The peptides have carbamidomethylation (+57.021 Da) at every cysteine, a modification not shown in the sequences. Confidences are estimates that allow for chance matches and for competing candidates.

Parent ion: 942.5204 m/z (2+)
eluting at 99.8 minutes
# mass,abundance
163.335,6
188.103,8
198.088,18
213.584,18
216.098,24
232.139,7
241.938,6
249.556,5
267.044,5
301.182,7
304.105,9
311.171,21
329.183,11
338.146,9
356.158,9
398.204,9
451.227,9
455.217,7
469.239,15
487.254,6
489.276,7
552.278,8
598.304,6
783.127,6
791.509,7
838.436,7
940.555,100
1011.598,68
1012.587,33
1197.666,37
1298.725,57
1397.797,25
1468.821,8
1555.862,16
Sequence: NTISAVTWAPAAVLGTVGR
Estimated confidence: confident
Precursor mass error: -0.1 ppm | Intensity explained: 75% | Cleavages seen: 10 of 18 | Source protein: Perilipin-1 (Plin1, Q8CGN5) | Location: 347-365 | Protein's organism: Mus musculus | Precursor neutral mass: 1883.026 Da | Order taken from the database: N1-T2, P10-L14, G15-V17, G18-R19
Interpreted peaks: 188.103 -> a2, 198.088 -> b2-H2O, 216.098 -> b2, 232.139 -> y2, 301.182 -> a3, 311.171 -> b3-H2O, 329.183 -> b3, 398.204 -> b4-H2O, 469.239 -> b5-H2O, 487.254 -> b5, 489.276 -> y5, 940.555 -> y10, 1011.598 -> y11, 1197.666 -> y12, 1298.725 -> y13, 1397.797 -> y14, 1468.821 -> y15, 1555.862 -> y16

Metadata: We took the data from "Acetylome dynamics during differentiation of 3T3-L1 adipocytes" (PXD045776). The sample was prepared from Mus musculus. Sample details: strain: 3T3-L1; material: differentiating adipocyte cells; extract: acetyl-lysine peptide immunoaffinity enrichment. Proteins were subjected to digestion with trypsin. Spectra were acquired on Q Exactive HF.